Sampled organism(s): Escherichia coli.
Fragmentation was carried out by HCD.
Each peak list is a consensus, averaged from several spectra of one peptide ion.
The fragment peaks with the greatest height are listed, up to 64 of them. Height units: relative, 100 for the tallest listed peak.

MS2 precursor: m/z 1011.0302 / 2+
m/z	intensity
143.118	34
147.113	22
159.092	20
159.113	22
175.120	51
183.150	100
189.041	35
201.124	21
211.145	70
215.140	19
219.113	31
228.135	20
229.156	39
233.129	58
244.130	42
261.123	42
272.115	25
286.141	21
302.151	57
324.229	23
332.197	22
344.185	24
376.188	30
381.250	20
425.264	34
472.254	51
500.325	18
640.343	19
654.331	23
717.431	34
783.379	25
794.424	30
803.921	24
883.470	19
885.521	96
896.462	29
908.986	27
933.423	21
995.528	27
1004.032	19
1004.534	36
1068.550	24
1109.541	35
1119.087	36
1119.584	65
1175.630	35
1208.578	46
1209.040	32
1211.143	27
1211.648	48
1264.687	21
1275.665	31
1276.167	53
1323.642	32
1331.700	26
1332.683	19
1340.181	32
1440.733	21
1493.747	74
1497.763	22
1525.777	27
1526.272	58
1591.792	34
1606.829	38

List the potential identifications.
GFPILGLDVWEHAYYLK
Chance of being right: 0.99

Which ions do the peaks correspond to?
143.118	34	unassigned
147.113	22	y1
159.092	20	immonium W
159.113	22	unassigned
175.120	51	unassigned
183.150	100	unassigned
189.041	35	unassigned
201.124	21	unassigned
211.145	70	unassigned
215.140	19	unassigned
219.113	31	unassigned
228.135	20	unassigned
229.156	39	unassigned
233.129	58	unassigned
244.130	42	unassigned
261.123	42	unassigned
272.115	25	unassigned
286.141	21	unassigned
302.151	57	b3
324.229	23	unassigned
332.197	22	unassigned
344.185	24	unassigned
376.188	30	unassigned
381.250	20	unassigned
425.264	34	unassigned
472.254	51	unassigned
500.325	18	unassigned
640.343	19	y5-NH3
654.331	23	unassigned
717.431	34	unassigned
783.379	25	unassigned
794.424	30	y6
803.921	24	y13(2+)
883.470	19	unassigned
885.521	96	unassigned
896.462	29	unassigned
908.986	27	y15(2+)
933.423	21	unassigned
995.528	27	unassigned
1004.032	19	unassigned
1004.534	36	unassigned
1068.550	24	unassigned
1109.541	35	y8
1119.087	36	unassigned
1119.584	65	unassigned
1175.630	35	unassigned
1208.578	46	unassigned
1209.040	32	unassigned
1211.143	27	unassigned
1211.648	48	unassigned
1264.687	21	unassigned
1275.665	31	unassigned
1276.167	53	unassigned
1323.642	32	y10
1331.700	26	unassigned
1332.683	19	unassigned
1340.181	32	unassigned
1440.733	21	unassigned
1493.747	74	y12
1497.763	22	unassigned
1525.777	27	unassigned
1526.272	58	unassigned
1591.792	34	unassigned
1606.829	38	y13

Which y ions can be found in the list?
y1, y6, y8, y10, y12, y13 and y15.

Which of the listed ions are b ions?
b3.

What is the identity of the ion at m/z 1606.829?
The identity of the m/z 1606.829 peak is y13: the last 13 residues (LGLDVWEHAYYLK), charge 1+.